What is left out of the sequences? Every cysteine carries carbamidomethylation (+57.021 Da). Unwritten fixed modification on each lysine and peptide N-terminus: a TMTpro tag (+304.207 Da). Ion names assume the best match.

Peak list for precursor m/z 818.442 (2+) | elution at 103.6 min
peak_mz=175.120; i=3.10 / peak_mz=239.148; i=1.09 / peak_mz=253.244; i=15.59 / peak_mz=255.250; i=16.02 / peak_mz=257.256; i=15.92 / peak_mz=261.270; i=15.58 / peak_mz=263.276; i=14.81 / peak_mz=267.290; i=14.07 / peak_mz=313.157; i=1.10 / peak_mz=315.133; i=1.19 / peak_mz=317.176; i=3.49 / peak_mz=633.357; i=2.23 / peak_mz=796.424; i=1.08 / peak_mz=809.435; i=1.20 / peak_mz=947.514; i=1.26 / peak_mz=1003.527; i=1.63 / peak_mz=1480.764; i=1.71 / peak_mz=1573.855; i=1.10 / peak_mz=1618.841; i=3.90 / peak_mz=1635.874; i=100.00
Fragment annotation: p 1635.87 | y1 175.12 | b3 633.36 | y8 1003.53 | b6 947.51 | p-H2O++ 809.44
Best match: NVDSNLITWNR [fairly high]
Monoisotopic mass: 1634.8701 Da
Backbone bonds with an ion: 3 of 10
Residues whose order the peaks leave open: N1-D3, S4-L6, I7-N10

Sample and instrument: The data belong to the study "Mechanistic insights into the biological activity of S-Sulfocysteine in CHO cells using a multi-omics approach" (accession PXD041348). Source species: Cricetulus griseus. Conditions of this sample: run type: fraction series; strain: CHO-K1 GS; material: cells; extract: tryptic peptides, high pH reversed-phase fraction; fraction: fraction 3. Proteins were digested with trypsin. The instrument in this experiment was timsTOF Pro.